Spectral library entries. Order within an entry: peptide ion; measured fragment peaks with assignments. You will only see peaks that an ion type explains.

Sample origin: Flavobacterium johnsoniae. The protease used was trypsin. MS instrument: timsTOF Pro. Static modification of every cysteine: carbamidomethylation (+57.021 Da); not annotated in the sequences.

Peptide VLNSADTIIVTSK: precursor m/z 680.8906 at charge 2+
327.202 48 b3
335.191 17 y3
396.222 18 b4-H2O
434.263 23 y4
547.345 94 y5
565.805 23 y11-H2O++
574.814 67 y11++
622.837 30 y12-NH3++
660.440 62 y6
672.382 27 parent-NH3++
683.324 34 b7-H2O
761.476 45 y7
786.434 9 a8
814.429 12 b8
876.501 62 y8
947.538 38 y9
1008.556 18 b10-H2O
1034.573 100 y10
1148.629 48 y11
Estimated probability: 0.99

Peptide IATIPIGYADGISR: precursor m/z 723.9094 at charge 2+
268.164 14 b3-H2O
286.173 23 b3
371.268 21 a4
381.250 29 b4-H2O
399.254 3 b4
432.259 9 y4
524.775 6 y10++
581.316 21 y11++
618.332 6 y6
781.384 7 y7
838.403 23 y8
1048.542 100 y10
1262.668 7 y12
1333.728 5 y13
Estimated probability: 0.90

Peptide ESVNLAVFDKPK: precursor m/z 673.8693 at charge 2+
199.073 3 b2-H2O
244.127 4 internal DK
299.171 5 internal NLA
341.181 2 internal DKP
372.262 5 y3
402.199 3 a4
412.175 7 b4-H2O
414.236 4 internal SVNL
430.192 8 b4
487.283 6 y4
490.265 4 internal VFDK
516.292 12 y9++
525.267 11 b5-H2O
543.271 17 b5
556.827 3 y10-H2O++
565.834 17 y10++
596.298 14 b6-H2O
609.342 6 y11++
614.310 3 b6
634.354 29 y5
713.380 8 b7
733.423 30 y6
804.462 60 y7
917.541 16 y8
1031.579 13 y9
1130.649 2 y10
1346.732 100 parent
Estimated probability: 0.99